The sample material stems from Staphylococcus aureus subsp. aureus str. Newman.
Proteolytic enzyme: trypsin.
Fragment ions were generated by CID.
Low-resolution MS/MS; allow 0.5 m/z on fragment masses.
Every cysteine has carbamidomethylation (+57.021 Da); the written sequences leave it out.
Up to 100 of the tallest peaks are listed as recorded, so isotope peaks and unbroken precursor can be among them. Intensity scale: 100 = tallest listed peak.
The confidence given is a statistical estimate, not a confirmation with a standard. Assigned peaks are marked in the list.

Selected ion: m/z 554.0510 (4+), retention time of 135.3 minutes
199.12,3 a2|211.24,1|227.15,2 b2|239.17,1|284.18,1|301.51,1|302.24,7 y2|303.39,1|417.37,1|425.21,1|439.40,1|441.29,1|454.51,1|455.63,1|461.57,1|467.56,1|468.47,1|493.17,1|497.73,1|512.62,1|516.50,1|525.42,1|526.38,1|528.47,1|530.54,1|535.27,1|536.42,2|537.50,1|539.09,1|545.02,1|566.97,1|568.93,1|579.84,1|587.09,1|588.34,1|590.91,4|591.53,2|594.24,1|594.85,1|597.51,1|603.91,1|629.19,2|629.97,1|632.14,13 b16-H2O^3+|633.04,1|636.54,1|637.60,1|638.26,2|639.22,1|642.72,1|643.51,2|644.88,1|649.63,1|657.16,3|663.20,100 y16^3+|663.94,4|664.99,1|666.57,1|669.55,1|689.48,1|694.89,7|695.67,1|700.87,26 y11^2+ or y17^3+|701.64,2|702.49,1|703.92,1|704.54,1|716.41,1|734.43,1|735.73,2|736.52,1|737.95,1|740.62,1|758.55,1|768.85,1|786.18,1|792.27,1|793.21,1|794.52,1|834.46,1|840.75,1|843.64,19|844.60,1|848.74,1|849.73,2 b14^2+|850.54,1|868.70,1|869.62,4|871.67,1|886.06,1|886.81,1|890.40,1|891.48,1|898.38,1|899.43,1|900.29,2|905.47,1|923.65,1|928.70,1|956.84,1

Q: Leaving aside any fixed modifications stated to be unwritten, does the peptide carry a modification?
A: Yes, the peptide carries a heavy SILAC label on K7, a heavy SILAC label on K11 and a heavy SILAC label on K18.

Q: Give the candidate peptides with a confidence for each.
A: LLTDAYK[Label:13C(6)15N(2)]DLLK[Label:13C(6)15N(2)]EYDVDFK[Label:13C(6)15N(2)]
P(correct): 0.99

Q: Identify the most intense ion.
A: Ion y16^3+ is the peak at m/z 663.20: the last 16 residues (TDAYKDLLKEYDVDFK), charge 3+.

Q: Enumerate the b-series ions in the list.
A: b2 and b14.